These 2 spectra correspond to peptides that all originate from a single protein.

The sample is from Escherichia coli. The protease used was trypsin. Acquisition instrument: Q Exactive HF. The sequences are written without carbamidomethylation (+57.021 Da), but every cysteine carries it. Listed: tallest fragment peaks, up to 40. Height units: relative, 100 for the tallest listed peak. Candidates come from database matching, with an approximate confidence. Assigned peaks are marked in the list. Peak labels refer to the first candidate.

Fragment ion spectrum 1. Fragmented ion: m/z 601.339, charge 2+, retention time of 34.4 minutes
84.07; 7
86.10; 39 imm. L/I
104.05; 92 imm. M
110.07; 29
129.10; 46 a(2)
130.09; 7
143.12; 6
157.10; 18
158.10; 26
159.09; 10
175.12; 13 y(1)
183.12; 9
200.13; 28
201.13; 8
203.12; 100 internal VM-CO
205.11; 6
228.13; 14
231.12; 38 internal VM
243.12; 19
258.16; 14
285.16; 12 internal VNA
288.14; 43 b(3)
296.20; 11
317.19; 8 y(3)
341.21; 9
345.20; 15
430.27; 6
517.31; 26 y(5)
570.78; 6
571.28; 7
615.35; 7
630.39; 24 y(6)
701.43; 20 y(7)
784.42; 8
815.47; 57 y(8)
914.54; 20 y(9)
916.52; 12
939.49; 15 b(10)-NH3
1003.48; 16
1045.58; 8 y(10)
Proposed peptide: GVMVNALSLAAR (99%)

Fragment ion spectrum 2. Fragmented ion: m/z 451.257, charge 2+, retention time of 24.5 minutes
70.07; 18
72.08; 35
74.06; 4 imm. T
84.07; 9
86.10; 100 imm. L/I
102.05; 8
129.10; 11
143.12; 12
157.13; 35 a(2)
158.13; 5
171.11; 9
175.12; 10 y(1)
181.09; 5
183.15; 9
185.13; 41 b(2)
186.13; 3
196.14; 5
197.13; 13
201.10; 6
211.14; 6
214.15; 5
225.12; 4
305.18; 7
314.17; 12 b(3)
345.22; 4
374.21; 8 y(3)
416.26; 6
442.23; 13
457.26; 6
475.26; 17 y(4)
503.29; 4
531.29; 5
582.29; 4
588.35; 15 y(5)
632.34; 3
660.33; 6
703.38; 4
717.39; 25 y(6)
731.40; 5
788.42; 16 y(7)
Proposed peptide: IAELTAQR (99%)
Further peaks fit a co-eluting peptide: AVVESIQR (2+, m/z 451.26): 171.11 is b(2), 416.26 is y(3), 503.29 is y(4), 632.34 is y(5), 731.40 is y(6)

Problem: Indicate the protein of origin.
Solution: Peptidase T (pepT, P65804).

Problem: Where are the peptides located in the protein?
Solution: GVMVNALSLAAR (229-240), IAELTAQR (400-407).

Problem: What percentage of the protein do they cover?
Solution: Together they cover 20 out of 408 residues (5%).